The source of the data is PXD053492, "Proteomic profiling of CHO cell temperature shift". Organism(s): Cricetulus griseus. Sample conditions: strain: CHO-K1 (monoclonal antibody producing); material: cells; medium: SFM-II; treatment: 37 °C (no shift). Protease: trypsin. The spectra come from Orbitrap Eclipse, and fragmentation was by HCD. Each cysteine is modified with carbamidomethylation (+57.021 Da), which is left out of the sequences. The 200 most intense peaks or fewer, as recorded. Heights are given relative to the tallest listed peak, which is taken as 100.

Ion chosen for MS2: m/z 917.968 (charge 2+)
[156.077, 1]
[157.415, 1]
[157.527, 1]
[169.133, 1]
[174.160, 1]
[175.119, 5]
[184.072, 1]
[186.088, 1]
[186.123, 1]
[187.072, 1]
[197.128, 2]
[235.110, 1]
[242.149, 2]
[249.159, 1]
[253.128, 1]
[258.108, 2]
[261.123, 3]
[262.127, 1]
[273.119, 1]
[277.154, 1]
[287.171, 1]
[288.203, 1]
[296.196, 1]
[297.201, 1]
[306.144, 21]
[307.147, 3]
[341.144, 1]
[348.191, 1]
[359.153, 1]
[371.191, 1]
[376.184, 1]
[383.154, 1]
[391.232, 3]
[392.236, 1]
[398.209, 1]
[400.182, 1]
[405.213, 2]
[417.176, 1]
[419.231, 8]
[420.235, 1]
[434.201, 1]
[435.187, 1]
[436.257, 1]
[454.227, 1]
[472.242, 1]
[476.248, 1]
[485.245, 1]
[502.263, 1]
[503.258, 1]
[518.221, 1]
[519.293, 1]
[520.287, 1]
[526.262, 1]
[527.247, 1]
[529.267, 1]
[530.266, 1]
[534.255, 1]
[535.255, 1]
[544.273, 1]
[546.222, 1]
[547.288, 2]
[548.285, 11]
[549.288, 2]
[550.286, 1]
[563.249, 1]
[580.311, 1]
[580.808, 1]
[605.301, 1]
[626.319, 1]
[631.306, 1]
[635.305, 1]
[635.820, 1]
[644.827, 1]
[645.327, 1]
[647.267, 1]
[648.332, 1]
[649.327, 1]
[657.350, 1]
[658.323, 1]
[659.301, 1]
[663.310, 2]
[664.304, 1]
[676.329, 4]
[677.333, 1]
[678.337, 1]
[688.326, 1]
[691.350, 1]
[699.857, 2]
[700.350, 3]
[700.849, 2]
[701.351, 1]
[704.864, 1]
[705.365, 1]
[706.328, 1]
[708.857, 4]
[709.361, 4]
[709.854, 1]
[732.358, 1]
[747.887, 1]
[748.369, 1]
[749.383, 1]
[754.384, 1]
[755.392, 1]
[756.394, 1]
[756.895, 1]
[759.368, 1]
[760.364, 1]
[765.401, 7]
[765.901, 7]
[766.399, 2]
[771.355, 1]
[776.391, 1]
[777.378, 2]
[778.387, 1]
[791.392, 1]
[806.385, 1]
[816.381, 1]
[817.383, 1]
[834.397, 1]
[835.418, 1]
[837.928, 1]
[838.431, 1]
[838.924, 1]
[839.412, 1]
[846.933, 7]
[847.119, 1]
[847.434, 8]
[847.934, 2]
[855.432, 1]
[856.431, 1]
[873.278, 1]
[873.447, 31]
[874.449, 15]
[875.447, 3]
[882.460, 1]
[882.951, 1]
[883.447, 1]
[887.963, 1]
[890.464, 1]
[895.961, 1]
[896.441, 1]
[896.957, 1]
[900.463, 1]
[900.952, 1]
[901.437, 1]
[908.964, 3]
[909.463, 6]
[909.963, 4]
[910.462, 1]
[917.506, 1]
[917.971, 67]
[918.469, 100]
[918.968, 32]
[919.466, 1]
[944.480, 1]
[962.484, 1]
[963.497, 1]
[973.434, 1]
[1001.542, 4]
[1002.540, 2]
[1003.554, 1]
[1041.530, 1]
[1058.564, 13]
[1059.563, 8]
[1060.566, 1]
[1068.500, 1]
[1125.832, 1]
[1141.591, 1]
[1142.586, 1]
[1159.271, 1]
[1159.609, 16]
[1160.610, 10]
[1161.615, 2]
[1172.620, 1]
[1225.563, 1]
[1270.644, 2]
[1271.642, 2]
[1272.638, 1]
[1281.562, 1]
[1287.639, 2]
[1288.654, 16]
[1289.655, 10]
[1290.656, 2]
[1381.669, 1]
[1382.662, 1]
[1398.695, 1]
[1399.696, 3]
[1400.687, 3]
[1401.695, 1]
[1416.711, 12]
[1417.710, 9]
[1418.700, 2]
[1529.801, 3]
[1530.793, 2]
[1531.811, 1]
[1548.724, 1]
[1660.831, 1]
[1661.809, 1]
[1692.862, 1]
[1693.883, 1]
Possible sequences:
- AAYLQETGKPLDEMLR (confident, 99%)
Mods: none | Elemental formula: C80H131N21O26S | Cleavages seen: 15 of 15 | Order not fixed by the main ion series: none
Peak identities: 918.469 -> parent++ isotope; 917.971 -> parent++; 918.968 -> parent++ 2nd isotope; 873.447 -> y7+; 306.144 -> b3+; 1159.609 -> y10+; 1288.654 -> y11+; 874.449 -> y7+ isotope; 1058.564 -> y9+; 1416.711 -> b13+; 548.285 -> y4+; 1160.610 -> y10+ isotope; 1289.655 -> y11+ isotope; 1417.710 -> b13+ isotope; 419.231 -> b4+; 1059.563 -> y9+ isotope; 847.434 -> y14++ isotope; 765.401 -> y13++; 765.901 -> y13++ isotope; 846.933 -> y14++; 909.463 -> parent-NH3++; 175.119 -> y1+; 909.963 -> parent-NH3++ isotope; 1001.542 -> y8+; 708.857 -> b13++; 709.361 -> b13++ isotope; 676.329 -> b6+; 700.350 -> b13-NH3++; 908.964 -> parent-H2O++; 307.147 -> b3+ isotope; 391.232 -> a4+; 875.447 -> y7+ 2nd isotope; 1529.801 -> y13+; 242.149 -> internal LQ; 1287.639 -> b12+; 547.288 -> b5+; 847.934 -> y14++ 2nd isotope; 777.378 -> b7+; 549.288 -> y4+ isotope; 1161.615 -> y10+ 2nd isotope; 700.849 -> b13-NH3++ isotope; 1290.656 -> y11+ 2nd isotope; 1270.644 -> b12-NH3+; 1530.793 -> y13+ isotope; 258.108 -> internal QE; 405.213 -> internal YLQ; 766.399 -> y13++ 2nd isotope; 663.310 -> y5+; 1271.642 -> b12-NH3+ isotope; 1002.540 -> y8+ isotope; 699.857 -> b13-H2O++; 962.484 -> b9+; 834.397 -> b8+; 1060.566 -> y9+ 2nd isotope; 882.460 -> y15++; 420.235 -> b4+ isotope; 249.159 -> internal YL-CO; 371.191 -> internal LQE; 359.153 -> internal QET; 277.154 -> internal YL; 838.431 -> y14-NH3++; 1398.695 -> b13-H2O+; 644.827 -> y11++; 677.333 -> b6+ isotope; 816.381 -> b8-H2O+; 910.462 -> parent-NH3++ 2nd isotope; 645.327 -> y11++ isotope; 530.266 -> b5-NH3+; 287.171 -> internal TGK; 759.368 -> b7-H2O+; 186.123 -> internal GK; 1142.586 -> y10-NH3+; 288.203 -> y2+; 648.332 -> a6+; 534.255 -> internal YLQE; 776.391 -> y6+; 856.431 -> y7-NH3+; 919.466 -> parent++ 3rd isotope; 392.236 -> a4+ isotope; 519.293 -> a5+; 476.248 -> internal AYLQ; 529.267 -> b5-H2O+; 348.191 -> internal AYL; 341.144 -> internal QET-H2O; 658.323 -> b6-H2O+; 1141.591 -> y10-H2O+; 1660.831 -> b15+; 701.351 -> b13-NH3++ 2nd isotope; 944.480 -> b9-H2O+; 837.928 -> y14-H2O++; 1041.530 -> b10-H2O+; 635.820 -> b12-NH3++; 749.383 -> a7+; 1272.638 -> b12-NH3+ 2nd isotope; 472.242 -> internal LQET; 659.301 -> b6-NH3+; 778.387 -> b7+ isotope; 580.311 -> y10++; 1692.862 -> y14+; 580.808 -> y10++ isotope; 855.432 -> y7-H2O+; 550.286 -> y4+ 2nd isotope; 1172.620 -> b11+; 817.383 -> b8-H2O+ isotope; 535.255 -> internal YLQE isotope; 678.337 -> b6+ 2nd isotope